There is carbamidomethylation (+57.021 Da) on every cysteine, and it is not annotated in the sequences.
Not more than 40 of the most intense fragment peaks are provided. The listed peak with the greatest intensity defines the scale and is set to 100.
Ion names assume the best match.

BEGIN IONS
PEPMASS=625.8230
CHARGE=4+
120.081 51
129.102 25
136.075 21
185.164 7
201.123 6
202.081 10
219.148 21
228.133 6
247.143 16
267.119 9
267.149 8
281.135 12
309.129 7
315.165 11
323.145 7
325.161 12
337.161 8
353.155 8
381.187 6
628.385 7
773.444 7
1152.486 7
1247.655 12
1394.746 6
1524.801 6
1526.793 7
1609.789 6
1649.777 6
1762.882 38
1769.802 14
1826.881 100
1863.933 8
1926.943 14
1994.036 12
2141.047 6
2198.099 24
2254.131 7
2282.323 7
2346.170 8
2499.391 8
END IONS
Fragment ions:
mz,ion
1826.881,y14
2141.047,y17 +SNI
2254.131,y18 +I
247.143,b2 +VF
267.119,y4-NH3 2+
773.444,y6-H2O
219.148,a2
201.123,int. IS
202.081,int. SN
228.133,int. NI
315.165,int. ISN
120.081,immonium F
136.075,immonium Y
Candidates:
  VFISNIPYDM[Oxidation]KWQAIKDLM[Oxidation]R [60%]

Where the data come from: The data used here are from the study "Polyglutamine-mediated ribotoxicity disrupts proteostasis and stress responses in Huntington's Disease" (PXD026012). The study covers Homo sapiens and Mus musculus. Protein digestion was performed with trypsin. Charge deconvolution was applied to those fragments whose charge was readable.